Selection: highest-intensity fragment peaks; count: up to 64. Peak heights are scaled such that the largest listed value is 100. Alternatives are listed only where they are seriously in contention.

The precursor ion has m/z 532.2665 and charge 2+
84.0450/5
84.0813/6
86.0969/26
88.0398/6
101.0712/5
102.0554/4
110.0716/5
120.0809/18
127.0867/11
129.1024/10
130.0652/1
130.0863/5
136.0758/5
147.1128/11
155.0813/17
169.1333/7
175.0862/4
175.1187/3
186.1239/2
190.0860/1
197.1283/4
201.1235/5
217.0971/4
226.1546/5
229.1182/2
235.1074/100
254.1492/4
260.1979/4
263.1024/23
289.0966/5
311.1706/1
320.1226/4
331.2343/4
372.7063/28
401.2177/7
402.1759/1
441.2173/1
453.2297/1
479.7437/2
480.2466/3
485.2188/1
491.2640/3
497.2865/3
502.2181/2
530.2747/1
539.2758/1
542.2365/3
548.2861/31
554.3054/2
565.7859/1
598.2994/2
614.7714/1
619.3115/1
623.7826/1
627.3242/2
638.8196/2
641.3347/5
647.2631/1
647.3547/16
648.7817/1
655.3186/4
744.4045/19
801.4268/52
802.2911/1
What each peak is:
m/z 147.1128: y1
m/z 260.1979: y2
m/z 331.2343: y3
m/z 491.2640: y4
m/z 548.2861: y5
m/z 647.3547: y6
m/z 744.4045: y7
m/z 372.7063: y7^2
m/z 801.4268: y8
m/z 401.2177: y8^2
m/z 263.1024: b2
m/z 320.1226: b3
m/z 129.1024: y1-H2O
m/z 130.0863: y1-NH3
m/z 88.0398: a1
m/z 235.1074: a2
m/z 127.0867: internal GP-CO
m/z 155.0813: internal GP
m/z 169.1333: internal PV-CO
m/z 197.1283: internal PV
m/z 254.1492: internal GPV
m/z 289.0966: internal GC(cam)A
m/z 311.1706: internal GPVG
m/z 485.2188: internal PVGC(cam)A
m/z 598.2994: internal PVGC(cam)AL
m/z 84.0813: immonium K-NH3
m/z 86.0969: immonium L/I
m/z 120.0809: immonium F
ID: DFGPVGC(cam)ALK
Reliability: 99%
Other possibilities: none close
Mods: carbamidomethylation on C7; Calculated mass: 1062.5168 Da; Error: +1.5 ppm; Cleavages seen: 8 of 9; Precursor neutral mass: 1062.518 Da; Order not fixed by the main ion series: D1-F2

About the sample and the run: Organism(s): Homo sapiens. The sample: run type: fraction series; strain: Hep3B; material: cells; health: hepatocellular carcinoma; method: Q Exactive, data-dependent LC-MS/MS; fraction: fraction 4. Precursor fragmentation: HCD.